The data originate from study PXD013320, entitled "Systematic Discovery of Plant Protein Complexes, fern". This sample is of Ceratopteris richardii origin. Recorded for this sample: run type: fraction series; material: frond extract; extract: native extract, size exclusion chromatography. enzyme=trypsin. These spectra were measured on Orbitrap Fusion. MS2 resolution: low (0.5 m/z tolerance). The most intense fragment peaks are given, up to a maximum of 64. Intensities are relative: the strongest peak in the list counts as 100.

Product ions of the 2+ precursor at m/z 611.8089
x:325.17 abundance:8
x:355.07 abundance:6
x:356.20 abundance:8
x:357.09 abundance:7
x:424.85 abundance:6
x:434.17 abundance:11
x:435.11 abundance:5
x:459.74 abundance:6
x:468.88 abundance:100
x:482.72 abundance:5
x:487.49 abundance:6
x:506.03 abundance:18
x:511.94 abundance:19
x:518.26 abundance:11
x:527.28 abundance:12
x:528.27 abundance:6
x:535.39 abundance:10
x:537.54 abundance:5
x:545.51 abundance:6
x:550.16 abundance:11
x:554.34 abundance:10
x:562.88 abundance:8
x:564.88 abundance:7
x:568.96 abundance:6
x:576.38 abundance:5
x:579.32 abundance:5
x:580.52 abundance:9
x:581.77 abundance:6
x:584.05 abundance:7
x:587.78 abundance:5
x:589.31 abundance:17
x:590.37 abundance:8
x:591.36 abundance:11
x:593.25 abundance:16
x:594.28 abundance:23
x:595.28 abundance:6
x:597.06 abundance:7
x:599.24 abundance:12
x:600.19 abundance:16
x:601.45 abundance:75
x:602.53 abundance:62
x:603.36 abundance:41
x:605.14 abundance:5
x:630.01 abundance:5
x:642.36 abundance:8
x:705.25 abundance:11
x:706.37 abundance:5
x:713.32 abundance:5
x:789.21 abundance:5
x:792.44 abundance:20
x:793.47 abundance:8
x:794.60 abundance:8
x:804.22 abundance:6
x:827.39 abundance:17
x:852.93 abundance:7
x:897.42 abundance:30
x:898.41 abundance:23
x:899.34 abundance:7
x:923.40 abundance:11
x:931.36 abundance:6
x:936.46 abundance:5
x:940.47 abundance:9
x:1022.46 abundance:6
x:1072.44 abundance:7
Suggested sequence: VTVMSGLTGSDR
Confidence: near certain
Not ruled out: none close
Elemental formula: C49H87N15O19S; Calculated mass: 1221.6023 Da; Precursor error: +0.7 ppm; Cleavages seen: 5 of 11; Measured neutral mass: 1221.603 Da; Stretches of unproven order: V1-T2, G6-T8, G9-R12
Assigned peaks: [(792.44, "y8"), (511.94, "y10 2+"), (518.26, "b5"), (923.40, "y9"), (705.25, "y7"), (434.17, "y4"), (793.47, "y8 13C"), (1022.46, "y10"), (706.37, "y7 13C")]